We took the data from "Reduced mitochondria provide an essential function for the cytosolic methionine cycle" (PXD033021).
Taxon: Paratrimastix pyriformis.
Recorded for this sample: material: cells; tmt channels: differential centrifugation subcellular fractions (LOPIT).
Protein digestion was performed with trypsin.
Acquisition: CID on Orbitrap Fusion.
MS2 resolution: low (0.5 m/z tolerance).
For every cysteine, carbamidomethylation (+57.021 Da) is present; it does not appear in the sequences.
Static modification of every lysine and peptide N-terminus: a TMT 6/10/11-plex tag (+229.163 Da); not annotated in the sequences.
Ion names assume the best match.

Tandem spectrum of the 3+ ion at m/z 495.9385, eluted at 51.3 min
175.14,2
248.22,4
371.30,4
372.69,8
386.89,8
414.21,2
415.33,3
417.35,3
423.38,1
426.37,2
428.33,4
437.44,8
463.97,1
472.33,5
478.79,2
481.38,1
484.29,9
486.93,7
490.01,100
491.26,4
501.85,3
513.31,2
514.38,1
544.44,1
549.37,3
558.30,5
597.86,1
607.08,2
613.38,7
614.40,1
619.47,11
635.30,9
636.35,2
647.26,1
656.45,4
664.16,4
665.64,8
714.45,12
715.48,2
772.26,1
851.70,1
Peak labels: 371.30 y3 +PVR, 484.29 y4 +I, 613.38 y5 +E, 714.45 y6 +T, 426.37 y7++ +H, 472.33 b2 +NQ, 635.30 b3 +Y, 386.89 b4++ +H, 437.44 b5++ +T, 501.85 b6++ +E, 558.30 b7++ +I, 607.08 b8++ +P, 656.45 b9++ +V, 417.35 y7-H2O++, 428.33 b5-H2O++, 549.37 b7-H2O++, 490.01 precursor-H2O+++, 614.40 y5 M+1, 636.35 b3 M+1, 715.48 y6 M+1
Match: NQYHTEIPVR (almost certain)
Calculated mass: 1484.7939 Da
Precursor error: -0.1 ppm
Bonds covered: 8 of 9
Source protein: Proteasome subunit alpha type-3 (PAPYR_10612, A0ABQ8U9T7)
Taxon: Paratrimastix pyriformis
Precursor neutral mass: 1484.794 Da